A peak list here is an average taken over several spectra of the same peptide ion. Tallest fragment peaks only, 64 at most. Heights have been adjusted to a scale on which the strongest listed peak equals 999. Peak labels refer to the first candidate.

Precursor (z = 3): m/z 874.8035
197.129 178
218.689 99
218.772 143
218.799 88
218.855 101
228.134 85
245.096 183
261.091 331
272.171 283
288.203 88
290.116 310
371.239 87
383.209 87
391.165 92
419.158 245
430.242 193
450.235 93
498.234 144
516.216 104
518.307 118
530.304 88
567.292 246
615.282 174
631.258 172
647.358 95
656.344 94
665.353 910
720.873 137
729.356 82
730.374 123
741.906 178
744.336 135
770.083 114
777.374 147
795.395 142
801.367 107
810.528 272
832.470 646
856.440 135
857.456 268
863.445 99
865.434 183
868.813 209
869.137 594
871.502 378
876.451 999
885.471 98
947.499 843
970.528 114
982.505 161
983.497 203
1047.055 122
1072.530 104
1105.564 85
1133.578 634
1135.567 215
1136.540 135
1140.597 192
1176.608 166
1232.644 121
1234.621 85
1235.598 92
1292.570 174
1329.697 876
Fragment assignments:
ion	m/z
y6	530.304
y9	871.502
y12	1140.597
y22^3	770.083
b6	729.356
b8^2	450.235
b13^2	741.906
b16^2	876.451
b19^2	1047.055
p-18^3	868.813
p-17^3	869.137
Best hit: KGEREEVAINSLRPGDVIEVAAGGR 90%
Cleavages seen: 6 of 24 | Protein match: Zinc/cadmium/lead-transporting P-type ATPase (zntA, P37617) | Location: 244-268 | Taxon: Escherichia coli

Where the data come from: Sample origin: Escherichia coli. Fragmentation technique: HCD.